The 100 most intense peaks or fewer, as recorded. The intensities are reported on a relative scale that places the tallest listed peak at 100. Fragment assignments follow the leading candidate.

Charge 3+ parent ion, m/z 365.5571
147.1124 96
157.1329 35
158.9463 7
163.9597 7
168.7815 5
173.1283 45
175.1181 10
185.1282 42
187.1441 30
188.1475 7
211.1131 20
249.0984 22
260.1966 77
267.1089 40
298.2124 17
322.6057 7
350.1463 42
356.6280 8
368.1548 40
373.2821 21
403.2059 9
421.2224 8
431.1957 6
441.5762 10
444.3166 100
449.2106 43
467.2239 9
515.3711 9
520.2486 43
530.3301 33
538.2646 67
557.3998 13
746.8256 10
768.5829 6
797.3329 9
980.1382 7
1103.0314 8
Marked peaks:
y1 +K: 147.1124
y2 +L: 260.1966
y3 +L: 373.2821
y3 2+: 187.1441
y4 +A: 444.3166
y5 +L: 557.3998
b2 +EH: 267.1089
b3 +T: 368.1548
b4 +V: 467.2239
b5 +A: 538.2646
b2-H2O: 249.0984
b3-H2O: 350.1463
b4-H2O: 449.2106
b5-H2O: 520.2486
int. AL-CO: 157.1329
int. AL: 185.1282
int. LAL: 298.2124
Candidate: EHTVALALLK, probability 99%
Modified residues: none
Theoretical neutral mass: 1093.6495 Da
Precursor mass error: -0.1 ppm
Share of listed intensity explained: 76%
Cleavages seen: 8 of 9
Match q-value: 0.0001
Protein's organism: Caenorhabditis elegans
Observed mass: 1093.649 Da
Order not fixed by the main ion series: E1-H2

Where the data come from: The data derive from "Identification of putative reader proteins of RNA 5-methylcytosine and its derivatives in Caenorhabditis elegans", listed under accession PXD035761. Taxonomy: Caenorhabditis elegans. Sample conditions: material: whole worm lysate, RNA bait pulldown; time: gravid adult; medium: NGM plates with E. coli HB101. Peptides were generated by digestion with trypsin. MS used: Q Exactive. The software merged each recognised isotope cluster into one peak at charge 1.